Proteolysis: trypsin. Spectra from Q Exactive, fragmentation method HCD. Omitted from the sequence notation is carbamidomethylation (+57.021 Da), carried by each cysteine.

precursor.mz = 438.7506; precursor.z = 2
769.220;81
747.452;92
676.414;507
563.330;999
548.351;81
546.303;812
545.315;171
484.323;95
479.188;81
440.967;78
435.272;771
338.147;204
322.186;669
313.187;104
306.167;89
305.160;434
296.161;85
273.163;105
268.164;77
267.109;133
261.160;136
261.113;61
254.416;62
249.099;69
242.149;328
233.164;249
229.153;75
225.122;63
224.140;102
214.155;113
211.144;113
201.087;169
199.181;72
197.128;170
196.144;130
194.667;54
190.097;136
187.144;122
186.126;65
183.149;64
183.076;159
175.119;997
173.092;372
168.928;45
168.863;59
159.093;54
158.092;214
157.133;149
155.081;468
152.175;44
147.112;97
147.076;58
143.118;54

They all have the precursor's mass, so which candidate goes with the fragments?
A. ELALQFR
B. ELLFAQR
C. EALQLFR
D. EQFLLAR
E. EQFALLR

Which one? C, EALQLFR. Matching the b and y ions to the spectrum gives 4 for A, 2 for B, 7 for C, 2 for D and 2 for E.

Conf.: near certain
Peak annotations: 175.119: y1, 322.186: y2, 435.272: y3, 563.330: y4, 676.414: y5, 747.452: y6, 201.087: b2, 158.092: y1-NH3, 305.160: y2-NH3, 546.303: y4-NH3, 183.076: b2-H2O, 296.161: b3-H2O, 173.092: a2, 214.155: internal LQ-CO, 233.164: internal LF-CO, 242.149: internal LQ, 261.160: internal LF, 313.187: internal ALQ, 159.093: y1-NH3+i